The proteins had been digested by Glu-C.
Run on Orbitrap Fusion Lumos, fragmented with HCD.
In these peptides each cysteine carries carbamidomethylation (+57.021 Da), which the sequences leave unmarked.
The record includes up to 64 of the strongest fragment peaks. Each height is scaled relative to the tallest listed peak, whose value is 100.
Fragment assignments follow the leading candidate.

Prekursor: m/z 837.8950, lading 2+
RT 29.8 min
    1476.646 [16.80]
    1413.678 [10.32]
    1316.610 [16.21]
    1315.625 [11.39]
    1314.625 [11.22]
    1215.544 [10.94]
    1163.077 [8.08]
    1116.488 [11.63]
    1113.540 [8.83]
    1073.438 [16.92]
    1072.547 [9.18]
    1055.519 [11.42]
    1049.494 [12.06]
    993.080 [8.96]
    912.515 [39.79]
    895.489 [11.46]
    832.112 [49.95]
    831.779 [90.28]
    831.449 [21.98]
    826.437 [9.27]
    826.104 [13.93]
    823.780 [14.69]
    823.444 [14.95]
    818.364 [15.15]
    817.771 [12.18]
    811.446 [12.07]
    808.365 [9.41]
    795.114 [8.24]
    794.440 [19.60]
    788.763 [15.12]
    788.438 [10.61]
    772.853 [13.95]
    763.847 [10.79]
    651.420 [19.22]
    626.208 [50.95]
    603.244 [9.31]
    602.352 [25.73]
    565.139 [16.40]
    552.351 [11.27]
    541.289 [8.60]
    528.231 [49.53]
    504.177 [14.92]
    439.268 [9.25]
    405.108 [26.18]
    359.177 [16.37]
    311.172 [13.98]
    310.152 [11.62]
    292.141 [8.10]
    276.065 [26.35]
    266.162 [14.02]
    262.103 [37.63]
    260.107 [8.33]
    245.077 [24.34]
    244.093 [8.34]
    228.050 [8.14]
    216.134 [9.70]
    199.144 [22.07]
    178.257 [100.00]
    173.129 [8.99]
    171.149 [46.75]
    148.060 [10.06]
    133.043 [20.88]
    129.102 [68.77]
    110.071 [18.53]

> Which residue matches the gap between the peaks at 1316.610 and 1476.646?
Between the peaks lies a gap of 160.036, matching cysteine (C) with carbamidomethylation, for which the residue mass is 160.031.

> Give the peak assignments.
148.060 y1 +E
262.103 y2 +N
602.352 y5 +KLV
912.515 y8 +PNV
1072.547 y9 +C
1316.610 y11 +DE
1476.646 y12 +C
199.144 b2 +VV
359.177 b3 +C
603.244 b5 +DE
1073.438 b9
1314.625 b11 +KL
1413.678 b12 +V
244.093 y2-H2O
245.077 y2-NH3
895.489 y8-NH3
1055.519 y9-NH3
171.149 a2
311.172 internal PNV
405.108 internal CDE
439.268 internal PNVK
504.177 internal VCDE
552.351 internal PNVKL
565.139 internal CDEC
651.420 internal PNVKLV
133.043 C(cam) immonium
1315.625 b11 M+1

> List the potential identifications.
VVCDECPNVKLVNE, almost certain, 99%